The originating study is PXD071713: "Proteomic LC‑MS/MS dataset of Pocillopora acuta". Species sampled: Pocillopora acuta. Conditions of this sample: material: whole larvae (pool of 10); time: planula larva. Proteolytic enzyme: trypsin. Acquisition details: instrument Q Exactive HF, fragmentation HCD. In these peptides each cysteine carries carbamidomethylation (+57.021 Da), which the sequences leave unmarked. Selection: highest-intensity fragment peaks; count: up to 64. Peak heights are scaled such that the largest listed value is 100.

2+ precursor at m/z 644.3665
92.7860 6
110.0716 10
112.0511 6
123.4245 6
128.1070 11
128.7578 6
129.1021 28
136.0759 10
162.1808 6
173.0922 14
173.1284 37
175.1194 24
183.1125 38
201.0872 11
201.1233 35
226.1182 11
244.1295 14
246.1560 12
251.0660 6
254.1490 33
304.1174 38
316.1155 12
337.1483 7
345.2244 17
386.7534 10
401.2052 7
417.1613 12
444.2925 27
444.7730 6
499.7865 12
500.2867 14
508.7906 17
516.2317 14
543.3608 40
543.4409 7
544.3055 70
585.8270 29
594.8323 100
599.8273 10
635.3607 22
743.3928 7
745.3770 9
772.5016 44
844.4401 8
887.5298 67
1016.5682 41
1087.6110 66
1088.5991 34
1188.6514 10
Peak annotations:
175.1194  y1
246.1560  y2
345.2244  y3
444.2925  y4
543.3608  y5
772.5016  y7
386.7534  y7++
887.5298  y8
1016.5682  y9
508.7906  y9++
1087.6110  y10
544.3055  y10++
1188.6514  y11
594.8323  y11++
201.1233  b2
401.2052  b4
516.2317  b5
745.3770  b7
844.4401  b8
499.7865  y9-H2O++
585.8270  y11-H2O++
183.1125  b2-H2O
254.1490  b3-H2O
173.1284  a2
635.3607  precursor-H2O++
173.0922  internal TA
201.0872  internal AE
244.1295  internal DK
316.1155  internal AED
417.1613  internal TAED
500.2867  y9-H2O++ M+1
Candidate sequences:
1) VTAEDKTVVVAR - 0.99
Mods: none; Molecular formula: C55H98N16O19; Monoisotopic mass: 1286.7194 Da; Mass error: -0.8 ppm; Bond coverage: 10 of 11; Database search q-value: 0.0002; From protein: Choloylglycine hydrolase/NAAA C-terminal domain-containing protein (PMEA_00025238, A0AAU9XLW7); Position in protein: 25-36; Neutral mass: 1286.718 Da